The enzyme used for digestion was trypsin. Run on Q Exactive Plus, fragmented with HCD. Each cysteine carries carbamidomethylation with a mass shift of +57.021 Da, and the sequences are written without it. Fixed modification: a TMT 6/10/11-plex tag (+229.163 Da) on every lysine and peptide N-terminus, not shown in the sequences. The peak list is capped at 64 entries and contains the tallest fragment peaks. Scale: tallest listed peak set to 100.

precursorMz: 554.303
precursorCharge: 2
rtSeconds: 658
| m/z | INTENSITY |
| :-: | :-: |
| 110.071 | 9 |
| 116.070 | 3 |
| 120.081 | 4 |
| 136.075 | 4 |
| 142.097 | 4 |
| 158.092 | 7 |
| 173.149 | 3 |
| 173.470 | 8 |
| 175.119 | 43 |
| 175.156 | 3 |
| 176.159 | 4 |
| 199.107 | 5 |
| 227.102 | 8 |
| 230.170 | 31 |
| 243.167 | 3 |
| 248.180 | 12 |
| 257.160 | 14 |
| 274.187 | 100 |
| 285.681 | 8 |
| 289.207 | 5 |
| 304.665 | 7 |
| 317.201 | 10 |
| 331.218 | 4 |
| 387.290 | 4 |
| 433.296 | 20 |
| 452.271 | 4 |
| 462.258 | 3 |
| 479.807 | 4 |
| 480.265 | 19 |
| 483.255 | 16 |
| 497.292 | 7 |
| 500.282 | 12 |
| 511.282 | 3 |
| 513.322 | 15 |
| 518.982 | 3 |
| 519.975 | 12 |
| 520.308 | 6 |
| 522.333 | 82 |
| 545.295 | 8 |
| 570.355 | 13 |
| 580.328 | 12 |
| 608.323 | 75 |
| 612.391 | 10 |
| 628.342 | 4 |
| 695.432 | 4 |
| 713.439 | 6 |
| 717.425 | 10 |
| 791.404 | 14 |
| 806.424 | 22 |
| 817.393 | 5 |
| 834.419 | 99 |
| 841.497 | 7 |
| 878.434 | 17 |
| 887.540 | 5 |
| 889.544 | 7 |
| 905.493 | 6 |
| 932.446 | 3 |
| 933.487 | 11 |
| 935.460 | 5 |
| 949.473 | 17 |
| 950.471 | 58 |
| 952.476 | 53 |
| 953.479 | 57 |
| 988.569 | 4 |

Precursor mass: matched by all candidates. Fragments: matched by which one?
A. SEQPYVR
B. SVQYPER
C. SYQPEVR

Option C. How many b and y ions match? 6 for A, 4 for B and 10 for C.

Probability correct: 0.99
Peak assignments: [(175.119, "y1"), (274.187, "y2"), (500.282, "y4"), (628.342, "y5"), (791.404, "y6"), (317.201, "b1"), (480.265, "b2"), (608.323, "b3"), (834.419, "b5"), (933.487, "b6"), (158.092, "y1-NH3"), (257.160, "y2-NH3"), (483.255, "y4-NH3"), (462.258, "b2-H2O"), (817.393, "b5-NH3"), (289.207, "a1"), (452.271, "a2"), (580.328, "a3"), (806.424, "a5"), (905.493, "a6"), (545.295, "precursor-H2O²⁺"), (199.107, "internal PE-CO"), (227.102, "internal PE"), (136.075, "Imm-Y"), (230.170, "cleaved tag")]